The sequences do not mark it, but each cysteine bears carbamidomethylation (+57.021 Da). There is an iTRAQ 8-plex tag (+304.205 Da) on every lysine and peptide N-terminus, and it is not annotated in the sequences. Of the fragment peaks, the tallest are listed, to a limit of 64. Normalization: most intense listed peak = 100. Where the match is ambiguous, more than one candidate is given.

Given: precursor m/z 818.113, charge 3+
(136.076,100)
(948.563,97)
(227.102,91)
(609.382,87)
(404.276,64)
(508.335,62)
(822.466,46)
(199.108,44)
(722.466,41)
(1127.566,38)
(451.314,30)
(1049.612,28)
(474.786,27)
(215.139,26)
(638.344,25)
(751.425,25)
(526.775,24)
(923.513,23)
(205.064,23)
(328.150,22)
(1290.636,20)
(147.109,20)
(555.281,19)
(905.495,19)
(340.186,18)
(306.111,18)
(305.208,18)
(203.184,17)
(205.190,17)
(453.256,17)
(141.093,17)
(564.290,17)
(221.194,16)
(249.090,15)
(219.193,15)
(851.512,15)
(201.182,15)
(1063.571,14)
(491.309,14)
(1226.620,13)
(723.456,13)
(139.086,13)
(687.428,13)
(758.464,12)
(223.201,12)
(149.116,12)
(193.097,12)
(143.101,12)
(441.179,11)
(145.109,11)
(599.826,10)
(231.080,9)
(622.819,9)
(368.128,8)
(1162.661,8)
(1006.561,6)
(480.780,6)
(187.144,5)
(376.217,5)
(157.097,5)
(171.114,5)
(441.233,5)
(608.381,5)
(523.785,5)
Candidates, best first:
  VSM(+15.99)LATM(+15.99)GYITPEITGK (favoured)
  VSM(+15.99)LATM(+15.99)GYITPELTGK (outside chance)
I/L variants: identical fragment masses.
Measured neutral mass: 2451.317 Da
Explained peaks (first sequence): 136.076 imm. Y | 948.563 y6 | 227.102 internal PE | 609.382 y3 | 404.276 b1 | 508.335 y2 | 822.466 b5 | 199.108 internal TP | 722.466 y4 | 1127.566 b8 | 451.314 y1 | 1049.612 y7 | 474.786 y6++ | 215.139 internal IT | 638.344 b3 | 751.425 b4 | 923.513 b6 | 205.064 internal M(+15.99)G | 328.150 internal TPE | 1290.636 b9 | 905.495 b6-H2O | 340.186 internal PEI | 306.111 internal TM(+15.99)G | 305.208 cleaved tag | 249.090 internal TM(+15.99) | 851.512 y5 | 1063.571 b8-CH4SO | 491.309 b2 | 687.428 b4-CH4SO | 758.464 b5-CH4SO | 231.080 internal TM(+15.99)-H2O | 368.128 internal M(+15.99)GY | 187.144 internal IT-CO | 441.233 internal ITPE

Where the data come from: Biological source: Prorocentrum donghaiense. Trizol protein extraction, reduction/alkylation, trypsin digestion, C18 desalting, iTRAQ 8-plex labelling, high-pH reversed-phase fractionation, nano-LC-MS/MS on a Q Exactive. Sample details: material: cells; medium: K medium in filtered seawater (30 psu); itraq mix: 19, 22, 25 and 28 °C, two biological replicates each. The protein sample was treated with trypsin for digestion. Acquired on Q Exactive with HCD.